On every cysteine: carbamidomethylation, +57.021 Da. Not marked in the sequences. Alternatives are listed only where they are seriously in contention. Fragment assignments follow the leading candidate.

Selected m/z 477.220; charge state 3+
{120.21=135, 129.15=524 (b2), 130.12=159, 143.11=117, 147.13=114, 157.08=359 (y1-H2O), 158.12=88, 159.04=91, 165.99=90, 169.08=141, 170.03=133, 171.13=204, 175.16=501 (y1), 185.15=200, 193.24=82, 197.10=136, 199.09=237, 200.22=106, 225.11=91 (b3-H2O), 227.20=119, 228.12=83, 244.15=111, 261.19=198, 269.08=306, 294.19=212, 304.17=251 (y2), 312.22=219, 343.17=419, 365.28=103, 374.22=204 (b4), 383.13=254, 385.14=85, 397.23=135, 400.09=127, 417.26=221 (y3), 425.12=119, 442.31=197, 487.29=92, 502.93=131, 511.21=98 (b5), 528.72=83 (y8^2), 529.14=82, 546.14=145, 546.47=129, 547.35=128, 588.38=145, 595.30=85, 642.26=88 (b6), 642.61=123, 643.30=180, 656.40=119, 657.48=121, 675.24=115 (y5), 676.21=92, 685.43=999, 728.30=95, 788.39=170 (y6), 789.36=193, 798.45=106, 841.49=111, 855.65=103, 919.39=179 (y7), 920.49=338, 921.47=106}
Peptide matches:
* GANMHMLEEIER (prob. 99%)
Molecular formula: C58H96N18O20S2; Explained intensity: 26%; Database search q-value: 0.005; Protein: T-complex protein 1 subunit alpha (AB1Y20_007329, A0AB34IV01); Protein positions: 383-394; Protein's organism: Prymnesium parvum; Observed mass: 1428.638 Da

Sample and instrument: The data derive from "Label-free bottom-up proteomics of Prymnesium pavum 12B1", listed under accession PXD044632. The sample analysed here came from Prymnesium parvum. Recorded for this sample: strain: 12B1; material: lyophilized cell pellet; extract: tryptic peptides (urea/SDS lysate). Digestion enzyme: trypsin. Instrument: Orbitrap Fusion, HCD. Expect fragment mass errors of up to 0.5 m/z.